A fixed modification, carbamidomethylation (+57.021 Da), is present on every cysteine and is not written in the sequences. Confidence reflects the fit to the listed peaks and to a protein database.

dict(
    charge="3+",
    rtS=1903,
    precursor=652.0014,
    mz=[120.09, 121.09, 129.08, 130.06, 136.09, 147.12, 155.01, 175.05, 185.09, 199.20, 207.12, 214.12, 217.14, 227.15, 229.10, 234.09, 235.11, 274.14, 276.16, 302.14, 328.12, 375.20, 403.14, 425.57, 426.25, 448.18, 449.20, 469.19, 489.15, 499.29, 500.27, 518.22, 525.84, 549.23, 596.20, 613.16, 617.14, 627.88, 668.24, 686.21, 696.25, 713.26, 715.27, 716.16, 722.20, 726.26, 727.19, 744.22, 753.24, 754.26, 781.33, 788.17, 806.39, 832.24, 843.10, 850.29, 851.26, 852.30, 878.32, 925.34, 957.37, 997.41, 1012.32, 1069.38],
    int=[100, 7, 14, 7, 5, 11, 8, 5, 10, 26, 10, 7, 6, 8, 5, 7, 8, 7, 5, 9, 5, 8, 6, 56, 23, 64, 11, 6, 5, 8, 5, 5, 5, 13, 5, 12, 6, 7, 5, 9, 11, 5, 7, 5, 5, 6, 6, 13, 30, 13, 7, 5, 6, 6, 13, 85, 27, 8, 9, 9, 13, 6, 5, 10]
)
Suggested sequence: LLGGQSGMVNFPGFTPGFK
Est. probability: 99%
Molecular formula: C91H136N22O24S
Theoretical neutral mass: 1952.9819 Da
Mass error: +0.3 ppm
Intensity explained: 63%
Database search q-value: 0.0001
Protein match: Integrator complex subunit 5 (omd, Q9VFS6)
Taxon: Drosophila melanogaster
Labelled peaks:
120.09 → imm F
129.08 → y1-18
147.12 → y1
227.15 → b2
235.11 → b5(2+)
425.57 → y8(2+)
448.18 → y4
449.20 → y4 M+1
469.19 → b5
499.29 → y9(2+)
549.23 → y5
596.20 → b7-17
613.16 → b7
696.25 → y6
726.26 → b8-18
744.22 → b8
753.24 → y7
754.26 → y7 M+1
832.24 → y8-18
850.29 → y8
851.26 → y8 M+1
957.37 → b10
997.41 → y9

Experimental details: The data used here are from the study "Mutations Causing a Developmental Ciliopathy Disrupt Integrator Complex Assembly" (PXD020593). The study's record names Drosophila melanogaster and Homo sapiens. Digestion protease: trypsin. Acquired on Orbitrap Fusion. MS2 resolution: low (0.5 m/z tolerance).